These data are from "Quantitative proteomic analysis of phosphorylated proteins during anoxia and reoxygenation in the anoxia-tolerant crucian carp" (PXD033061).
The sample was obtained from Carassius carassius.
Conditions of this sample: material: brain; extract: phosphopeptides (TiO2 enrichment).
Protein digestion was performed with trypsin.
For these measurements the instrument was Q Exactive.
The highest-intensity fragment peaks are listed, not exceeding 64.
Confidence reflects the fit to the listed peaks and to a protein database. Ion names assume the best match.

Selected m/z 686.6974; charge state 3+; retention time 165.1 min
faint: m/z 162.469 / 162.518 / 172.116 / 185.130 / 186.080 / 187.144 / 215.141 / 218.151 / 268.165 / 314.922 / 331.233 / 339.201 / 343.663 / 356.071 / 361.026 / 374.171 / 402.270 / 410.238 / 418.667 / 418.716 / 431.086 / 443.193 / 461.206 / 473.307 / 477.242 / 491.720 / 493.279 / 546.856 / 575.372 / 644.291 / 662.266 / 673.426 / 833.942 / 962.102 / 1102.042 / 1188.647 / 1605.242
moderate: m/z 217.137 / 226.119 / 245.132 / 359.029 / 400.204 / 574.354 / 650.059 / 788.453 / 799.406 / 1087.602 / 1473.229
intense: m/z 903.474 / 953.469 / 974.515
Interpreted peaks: 218.151 y2 +AK | 331.233 y3 +L | 402.270 y4 +A | 473.307 y5 +A | 574.354 y6 +T | 673.426 y7 +V | 788.453 y8 +D | 903.474 y9 +D | 974.515 y10 +A | 1087.602 y11 +L | 1188.647 y12 +T | 245.132 b2 +ML | 374.171 b3 +E | 461.206 b4 +S | 799.406 b7 +PQL | 833.942 y17-H2O(2+) | 443.193 b4-H2O | 953.469 b9-H2O | 217.137 a2 | 185.130 int LA | 187.144 int TL-CO | 215.141 int TL | 226.119 int PQ | 339.201 int PQL | 410.238 int PQLA
Peptide: MLESPQLATLADDVTAALAK [99%]
PTMs: none
Elemental formula: C89H152N22O31S
Precursor mass error: -0.5 ppm
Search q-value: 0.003
Termini: one end was not made by the enzyme
Order taken from the database: M1-L2, P5-L7, A19-K20